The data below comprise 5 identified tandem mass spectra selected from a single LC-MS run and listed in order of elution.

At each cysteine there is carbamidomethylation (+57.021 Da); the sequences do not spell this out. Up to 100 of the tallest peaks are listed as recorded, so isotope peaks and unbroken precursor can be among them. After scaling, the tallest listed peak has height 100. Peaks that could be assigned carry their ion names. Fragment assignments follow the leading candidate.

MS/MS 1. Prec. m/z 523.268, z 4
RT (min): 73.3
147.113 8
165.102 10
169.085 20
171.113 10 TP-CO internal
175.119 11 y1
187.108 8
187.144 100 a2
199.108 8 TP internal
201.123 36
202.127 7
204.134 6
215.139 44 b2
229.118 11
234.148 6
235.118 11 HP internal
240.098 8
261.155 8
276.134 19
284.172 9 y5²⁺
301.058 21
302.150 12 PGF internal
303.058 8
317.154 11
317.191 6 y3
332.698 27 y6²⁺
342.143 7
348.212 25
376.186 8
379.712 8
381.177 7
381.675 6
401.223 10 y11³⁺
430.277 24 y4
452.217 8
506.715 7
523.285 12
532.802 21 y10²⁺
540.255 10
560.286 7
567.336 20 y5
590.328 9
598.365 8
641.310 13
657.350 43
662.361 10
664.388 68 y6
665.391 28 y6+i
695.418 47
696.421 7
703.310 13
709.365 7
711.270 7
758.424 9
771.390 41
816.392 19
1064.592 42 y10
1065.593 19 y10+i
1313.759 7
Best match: TLTPEEM(+15.99)AHPGFVPHIAAR [fairly confident, 90%]

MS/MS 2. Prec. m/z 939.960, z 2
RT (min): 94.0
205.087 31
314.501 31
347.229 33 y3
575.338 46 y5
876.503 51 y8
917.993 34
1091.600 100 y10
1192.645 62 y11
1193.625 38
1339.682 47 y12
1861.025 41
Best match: YTQFM(+15.99)TSQTSIDLSLK [fairly confident, 90%]

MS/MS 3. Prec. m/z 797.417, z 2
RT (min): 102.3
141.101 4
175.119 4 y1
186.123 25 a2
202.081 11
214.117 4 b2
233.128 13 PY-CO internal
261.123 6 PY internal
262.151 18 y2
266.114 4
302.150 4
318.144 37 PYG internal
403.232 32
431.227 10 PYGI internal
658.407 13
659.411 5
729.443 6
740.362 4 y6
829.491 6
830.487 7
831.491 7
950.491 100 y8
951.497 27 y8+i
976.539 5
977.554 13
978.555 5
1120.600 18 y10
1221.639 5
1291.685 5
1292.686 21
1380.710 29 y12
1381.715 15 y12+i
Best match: NVPYGIPITYVDSR [fairly confident, 90%]

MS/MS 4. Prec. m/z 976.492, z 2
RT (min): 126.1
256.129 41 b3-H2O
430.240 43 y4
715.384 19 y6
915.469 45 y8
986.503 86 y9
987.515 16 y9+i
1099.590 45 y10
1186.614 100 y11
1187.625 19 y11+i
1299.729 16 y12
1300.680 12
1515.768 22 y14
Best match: TTAYDTLSIAAEWVGPTR [fairly confident, 90%]

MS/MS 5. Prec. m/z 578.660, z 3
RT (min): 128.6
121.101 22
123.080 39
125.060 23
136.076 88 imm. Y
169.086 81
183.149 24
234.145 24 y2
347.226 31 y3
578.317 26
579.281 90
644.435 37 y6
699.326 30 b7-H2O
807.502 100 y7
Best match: LTNTGTEPLYALILSK [fairly confident, 90%]

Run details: Origin (species): Chlamydomonas reinhardtii. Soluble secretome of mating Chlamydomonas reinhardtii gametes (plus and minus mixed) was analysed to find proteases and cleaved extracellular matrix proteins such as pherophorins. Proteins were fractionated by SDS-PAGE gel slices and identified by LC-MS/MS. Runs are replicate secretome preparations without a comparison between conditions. Sample conditions: material: soluble secretome of mating gametes; extract: SDS-PAGE gel slice, tryptic digest. The protease here was trypsin. The experiment used Orbitrap Fusion as its mass spectrometer.